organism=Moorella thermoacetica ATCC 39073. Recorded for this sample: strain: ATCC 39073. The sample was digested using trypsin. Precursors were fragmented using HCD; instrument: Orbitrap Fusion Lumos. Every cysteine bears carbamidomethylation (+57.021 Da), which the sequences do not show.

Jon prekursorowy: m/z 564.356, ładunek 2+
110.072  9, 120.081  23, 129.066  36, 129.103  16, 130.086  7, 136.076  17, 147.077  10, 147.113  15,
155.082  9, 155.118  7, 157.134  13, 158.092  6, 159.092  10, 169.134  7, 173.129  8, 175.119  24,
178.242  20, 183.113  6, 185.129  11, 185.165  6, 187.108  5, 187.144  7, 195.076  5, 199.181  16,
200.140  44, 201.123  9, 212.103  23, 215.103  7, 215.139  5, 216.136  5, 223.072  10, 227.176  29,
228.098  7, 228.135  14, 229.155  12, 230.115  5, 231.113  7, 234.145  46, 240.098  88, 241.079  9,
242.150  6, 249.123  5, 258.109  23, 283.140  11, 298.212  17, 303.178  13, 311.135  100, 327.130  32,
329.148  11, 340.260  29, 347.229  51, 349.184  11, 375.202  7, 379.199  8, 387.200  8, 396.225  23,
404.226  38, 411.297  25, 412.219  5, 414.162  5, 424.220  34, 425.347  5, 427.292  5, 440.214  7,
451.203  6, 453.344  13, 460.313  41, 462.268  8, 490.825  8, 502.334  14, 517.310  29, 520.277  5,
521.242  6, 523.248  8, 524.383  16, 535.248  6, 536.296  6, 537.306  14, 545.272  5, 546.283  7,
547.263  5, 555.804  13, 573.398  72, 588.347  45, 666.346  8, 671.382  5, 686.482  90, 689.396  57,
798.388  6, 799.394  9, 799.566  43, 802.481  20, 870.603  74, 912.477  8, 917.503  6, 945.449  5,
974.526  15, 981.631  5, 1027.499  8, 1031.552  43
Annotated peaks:
147.113 y1
234.145 y2
347.229 y3
460.313 y4
573.398 y5
686.482 y6
799.566 y7
870.603 y8
258.109 b2
329.148 b3
129.103 y1-H2O
130.086 y1-NH3
216.136 y2-H2O
427.292 y8-NH3^2
981.631 y9-NH3
490.825 y9-H2O^2
240.098 b2-H2O
241.079 b2-NH3
311.135 b3-H2O
424.220 b4-H2O
537.306 b5-H2O
230.115 a2
157.134 internal AL-CO
173.129 internal LS-CO
183.113 internal LS-H2O
185.129 internal AL
199.181 internal LL-CO
201.123 internal LS
227.176 internal LL
298.212 internal ALL
340.260 internal LLL
411.297 internal ALLL
453.344 internal LLLI
Call: EQALLLILSK
Chance of being right: 0.99
Runners-up: none found
Mods: none; Calculated monoisotopic mass: 1126.6962 Da; Bonds covered: 8 of 9; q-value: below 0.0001; Order not shown by the fragments: E1-Q2